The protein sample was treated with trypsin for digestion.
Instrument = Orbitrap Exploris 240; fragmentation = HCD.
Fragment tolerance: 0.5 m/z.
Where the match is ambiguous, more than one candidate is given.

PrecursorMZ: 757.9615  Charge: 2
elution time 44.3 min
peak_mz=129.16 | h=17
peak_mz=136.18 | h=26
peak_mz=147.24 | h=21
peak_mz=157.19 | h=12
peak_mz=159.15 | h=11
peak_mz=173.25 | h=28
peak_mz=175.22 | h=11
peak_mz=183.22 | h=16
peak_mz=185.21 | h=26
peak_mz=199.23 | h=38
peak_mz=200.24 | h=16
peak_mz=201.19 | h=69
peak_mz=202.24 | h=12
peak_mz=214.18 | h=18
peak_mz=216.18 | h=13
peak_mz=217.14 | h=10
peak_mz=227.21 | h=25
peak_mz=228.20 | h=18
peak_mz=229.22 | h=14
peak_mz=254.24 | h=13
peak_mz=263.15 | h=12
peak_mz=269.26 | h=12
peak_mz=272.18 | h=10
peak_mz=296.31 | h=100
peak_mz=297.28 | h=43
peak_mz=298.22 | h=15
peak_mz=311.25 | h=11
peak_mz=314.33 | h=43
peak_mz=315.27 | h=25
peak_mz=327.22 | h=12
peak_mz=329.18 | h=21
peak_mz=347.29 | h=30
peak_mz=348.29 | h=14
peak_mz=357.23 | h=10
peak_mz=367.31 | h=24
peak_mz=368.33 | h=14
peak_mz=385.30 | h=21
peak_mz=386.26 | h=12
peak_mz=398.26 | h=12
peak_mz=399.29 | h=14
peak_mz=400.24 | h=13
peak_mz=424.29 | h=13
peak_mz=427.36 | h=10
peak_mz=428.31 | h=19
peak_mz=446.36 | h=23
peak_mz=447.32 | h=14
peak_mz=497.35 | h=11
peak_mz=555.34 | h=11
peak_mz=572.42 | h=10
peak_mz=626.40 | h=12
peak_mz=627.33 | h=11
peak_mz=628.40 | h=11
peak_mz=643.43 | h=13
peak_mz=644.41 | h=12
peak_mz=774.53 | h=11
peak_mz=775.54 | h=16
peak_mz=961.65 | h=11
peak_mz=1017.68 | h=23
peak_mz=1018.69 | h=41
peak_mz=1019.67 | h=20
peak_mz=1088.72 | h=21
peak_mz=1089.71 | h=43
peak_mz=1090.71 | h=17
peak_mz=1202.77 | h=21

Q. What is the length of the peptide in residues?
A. Its length is 15 residues.

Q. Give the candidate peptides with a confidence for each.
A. ISIIAGSVTNIVTVK
How sure: firm, 99%

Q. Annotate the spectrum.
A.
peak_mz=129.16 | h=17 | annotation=y1-H2O
peak_mz=136.18 | h=26 | annotation=?
peak_mz=147.24 | h=21 | annotation=y1
peak_mz=157.19 | h=12 | annotation=?
peak_mz=159.15 | h=11 | annotation=?
peak_mz=173.25 | h=28 | annotation=a2
peak_mz=175.22 | h=11 | annotation=?
peak_mz=183.22 | h=16 | annotation=b2-H2O
peak_mz=185.21 | h=26 | annotation=?
peak_mz=199.23 | h=38 | annotation=?
peak_mz=200.24 | h=16 | annotation=?
peak_mz=201.19 | h=69 | annotation=b2
peak_mz=202.24 | h=12 | annotation=?
peak_mz=214.18 | h=18 | annotation=?
peak_mz=216.18 | h=13 | annotation=?
peak_mz=217.14 | h=10 | annotation=?
peak_mz=227.21 | h=25 | annotation=?
peak_mz=228.20 | h=18 | annotation=?
peak_mz=229.22 | h=14 | annotation=?
peak_mz=254.24 | h=13 | annotation=?
peak_mz=263.15 | h=12 | annotation=?
peak_mz=269.26 | h=12 | annotation=?
peak_mz=272.18 | h=10 | annotation=?
peak_mz=296.31 | h=100 | annotation=b3-H2O
peak_mz=297.28 | h=43 | annotation=?
peak_mz=298.22 | h=15 | annotation=?
peak_mz=311.25 | h=11 | annotation=?
peak_mz=314.33 | h=43 | annotation=b3
peak_mz=315.27 | h=25 | annotation=?
peak_mz=327.22 | h=12 | annotation=?
peak_mz=329.18 | h=21 | annotation=?
peak_mz=347.29 | h=30 | annotation=y3
peak_mz=348.29 | h=14 | annotation=?
peak_mz=357.23 | h=10 | annotation=?
peak_mz=367.31 | h=24 | annotation=?
peak_mz=368.33 | h=14 | annotation=?
peak_mz=385.30 | h=21 | annotation=?
peak_mz=386.26 | h=12 | annotation=?
peak_mz=398.26 | h=12 | annotation=?
peak_mz=399.29 | h=14 | annotation=a4
peak_mz=400.24 | h=13 | annotation=?
peak_mz=424.29 | h=13 | annotation=?
peak_mz=427.36 | h=10 | annotation=b4
peak_mz=428.31 | h=19 | annotation=y4-H2O or y8-H2O 2+
peak_mz=446.36 | h=23 | annotation=y4
peak_mz=447.32 | h=14 | annotation=?
peak_mz=497.35 | h=11 | annotation=?
peak_mz=555.34 | h=11 | annotation=b6
peak_mz=572.42 | h=10 | annotation=?
peak_mz=626.40 | h=12 | annotation=?
peak_mz=627.33 | h=11 | annotation=?
peak_mz=628.40 | h=11 | annotation=?
peak_mz=643.43 | h=13 | annotation=?
peak_mz=644.41 | h=12 | annotation=?
peak_mz=774.53 | h=11 | annotation=y7
peak_mz=775.54 | h=16 | annotation=?
peak_mz=961.65 | h=11 | annotation=?
peak_mz=1017.68 | h=23 | annotation=y10
peak_mz=1018.69 | h=41 | annotation=?
peak_mz=1019.67 | h=20 | annotation=?
peak_mz=1088.72 | h=21 | annotation=y11
peak_mz=1089.71 | h=43 | annotation=?
peak_mz=1090.71 | h=17 | annotation=?
peak_mz=1202.77 | h=21 | annotation=?